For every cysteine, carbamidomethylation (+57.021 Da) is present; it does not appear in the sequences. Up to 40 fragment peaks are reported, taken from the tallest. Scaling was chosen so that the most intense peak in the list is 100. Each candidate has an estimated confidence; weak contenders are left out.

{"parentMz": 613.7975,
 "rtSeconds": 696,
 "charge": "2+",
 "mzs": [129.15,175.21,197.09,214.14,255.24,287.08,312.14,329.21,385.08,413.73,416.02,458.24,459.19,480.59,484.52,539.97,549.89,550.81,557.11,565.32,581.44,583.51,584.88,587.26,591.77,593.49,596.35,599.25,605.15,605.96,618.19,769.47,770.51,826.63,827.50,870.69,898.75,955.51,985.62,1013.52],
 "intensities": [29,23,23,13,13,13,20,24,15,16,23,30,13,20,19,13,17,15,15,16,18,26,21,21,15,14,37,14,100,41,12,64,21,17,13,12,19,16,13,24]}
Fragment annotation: y1 +R (175.21); y9 (769.47); y11 +DE (1013.52); b2 +GR (214.14); b4 +DE (458.24); b11 (955.51); y2-NH3 (255.24); b2-NH3 (197.09); b3-NH3 or y3-NH3 (312.14); b3 or y3 (329.21); p-H2O++ (605.15)
Peptide: GRDEPSGAGAGPR (confidence 0.99)
Molecular formula: C48H79N19O19
Theoretical neutral mass: 1225.5800 Da
Error: +0.4 ppm
Bond coverage: 4 of 12
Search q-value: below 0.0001
Measured neutral mass: 1225.580 Da

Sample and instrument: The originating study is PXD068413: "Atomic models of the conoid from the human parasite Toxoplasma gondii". The sample originates from Toxoplasma gondii. The peptides come from proteins digested with trypsin. Spectra were acquired on Orbitrap Eclipse. Fragment masses are of low resolution, good to about 0.5 m/z.